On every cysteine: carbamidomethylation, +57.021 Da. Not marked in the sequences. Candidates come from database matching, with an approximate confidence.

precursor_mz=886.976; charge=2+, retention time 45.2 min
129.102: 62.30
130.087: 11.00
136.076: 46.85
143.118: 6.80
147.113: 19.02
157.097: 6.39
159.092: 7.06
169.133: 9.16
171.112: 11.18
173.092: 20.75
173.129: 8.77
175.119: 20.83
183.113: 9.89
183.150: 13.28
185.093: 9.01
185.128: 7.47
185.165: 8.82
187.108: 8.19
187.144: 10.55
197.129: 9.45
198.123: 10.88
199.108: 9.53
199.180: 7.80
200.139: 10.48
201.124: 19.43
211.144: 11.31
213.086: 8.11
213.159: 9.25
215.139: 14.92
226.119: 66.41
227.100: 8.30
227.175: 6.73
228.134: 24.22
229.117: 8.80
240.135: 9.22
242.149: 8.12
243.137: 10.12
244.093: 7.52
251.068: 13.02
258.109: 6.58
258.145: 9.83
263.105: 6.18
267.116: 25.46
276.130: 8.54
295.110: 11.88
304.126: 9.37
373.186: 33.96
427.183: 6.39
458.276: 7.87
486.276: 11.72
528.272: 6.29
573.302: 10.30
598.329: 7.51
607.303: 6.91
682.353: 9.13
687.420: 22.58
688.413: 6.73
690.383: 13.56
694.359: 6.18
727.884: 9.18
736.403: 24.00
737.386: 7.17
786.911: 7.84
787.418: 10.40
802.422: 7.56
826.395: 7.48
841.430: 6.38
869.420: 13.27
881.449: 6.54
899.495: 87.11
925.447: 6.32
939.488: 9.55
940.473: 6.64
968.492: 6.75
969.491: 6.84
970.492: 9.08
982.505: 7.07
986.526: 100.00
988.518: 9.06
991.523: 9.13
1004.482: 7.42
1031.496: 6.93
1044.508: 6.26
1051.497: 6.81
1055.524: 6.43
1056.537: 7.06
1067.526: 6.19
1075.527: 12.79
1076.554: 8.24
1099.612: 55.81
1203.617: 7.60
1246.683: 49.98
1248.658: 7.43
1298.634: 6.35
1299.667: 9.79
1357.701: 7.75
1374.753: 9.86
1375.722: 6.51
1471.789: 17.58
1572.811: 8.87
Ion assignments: 143.118: a2 | 171.112: b2 | 175.119: y1 | 373.186: internal PQF | 573.302: internal PQFLS | 687.420: y6 | 727.884: y13-NH3++ | 736.403: y13++ | 787.418: b7 | 899.495: y8 | 969.491: y9-NH3 | 986.526: y9 | 1099.612: y10 | 1246.683: y11 | 1357.701: y12-NH3 | 1374.753: y12 | 1471.789: y13
Interpretation: LGMPQFLSPDAQSLLR
Reliability: 99%
Elemental formula: C79H129N21O23S; Theoretical neutral mass: 1771.9291 Da; Bonds covered: 9 of 15

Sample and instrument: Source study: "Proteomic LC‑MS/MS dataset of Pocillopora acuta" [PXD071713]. Sample origin: Pocillopora acuta. Recorded for this sample: material: whole larvae (pool of 10); time: planula larva. Peptides were produced with trypsin as the protease. Run on Q Exactive HF, fragmented with HCD.